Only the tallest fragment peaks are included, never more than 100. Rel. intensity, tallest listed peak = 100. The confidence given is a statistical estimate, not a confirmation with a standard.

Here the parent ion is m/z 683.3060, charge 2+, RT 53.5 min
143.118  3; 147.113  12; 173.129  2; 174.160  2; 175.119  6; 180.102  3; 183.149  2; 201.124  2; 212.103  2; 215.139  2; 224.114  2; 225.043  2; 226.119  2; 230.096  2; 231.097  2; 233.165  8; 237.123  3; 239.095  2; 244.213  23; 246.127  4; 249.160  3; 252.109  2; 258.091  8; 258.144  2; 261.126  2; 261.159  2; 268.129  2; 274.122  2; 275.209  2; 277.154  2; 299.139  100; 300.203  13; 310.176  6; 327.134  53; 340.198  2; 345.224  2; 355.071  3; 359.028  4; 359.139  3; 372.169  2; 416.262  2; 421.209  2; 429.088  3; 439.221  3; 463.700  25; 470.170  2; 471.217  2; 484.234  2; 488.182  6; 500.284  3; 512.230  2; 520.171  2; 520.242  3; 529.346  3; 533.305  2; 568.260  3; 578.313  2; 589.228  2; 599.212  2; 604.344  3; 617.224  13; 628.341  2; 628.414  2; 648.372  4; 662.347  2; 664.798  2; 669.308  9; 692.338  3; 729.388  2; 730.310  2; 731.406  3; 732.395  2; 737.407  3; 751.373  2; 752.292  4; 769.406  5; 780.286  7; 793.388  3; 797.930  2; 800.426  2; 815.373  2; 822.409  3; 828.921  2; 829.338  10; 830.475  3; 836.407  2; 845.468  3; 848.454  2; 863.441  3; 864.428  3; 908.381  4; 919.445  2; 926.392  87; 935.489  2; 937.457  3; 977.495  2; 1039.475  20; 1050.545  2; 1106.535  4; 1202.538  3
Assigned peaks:
* 147.113 = y1 +K
* 310.176 = y2 +Y
* 439.221 = y3 +E
* 568.260 = y4 +E
* 669.308 = y5 +T
* 829.338 = y6 +C(cam)
* 926.392 = y7 +P
* 463.700 = y7^2+
* 1039.475 = y8 +L
* 520.242 = y8^2+
* 1202.538 = y9 +Y
* 327.134 = b2 +YY
* 421.209 = y3-18
* 908.381 = y7-18
* 299.139 = a2
* 230.096 = internal-PC(cam)-28
* 231.097 = internal-TE
* 249.160 = internal-YL-28
* 258.091 = internal-PC(cam)
* 277.154 = internal-YL
* 359.139 = internal-PC(cam)T
* 488.182 = internal-PC(cam)TE
* 520.171 = internal-C(cam)TEE
* 617.224 = internal-PC(cam)TEE
* 780.286 = internal-PC(cam)TEEY
Proposed peptide: YYLPC(cam)TEEYK
Reliability: near certain, 99%
Formula: C63H88N12O20S | Calculated monoisotopic mass: 1364.5959 Da | Precursor mass error: +1.2 ppm | Intensity explained: 64% | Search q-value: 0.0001 | Measured neutral mass: 1364.597 Da | Stretches of unproven order: none

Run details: The sample originates from Entamoeba histolytica HM-1:IMSS. Experimental condition: strain: HM-1:IMSS; material: trophozoites; genotype: empty vector (pEhEx-HA mock); treatment: DSP crosslinking; medium: BIS medium; extract: anti-HA co-immunoprecipitation eluate. Peptides were generated by digestion with trypsin. Instrument | Orbitrap Fusion Lumos.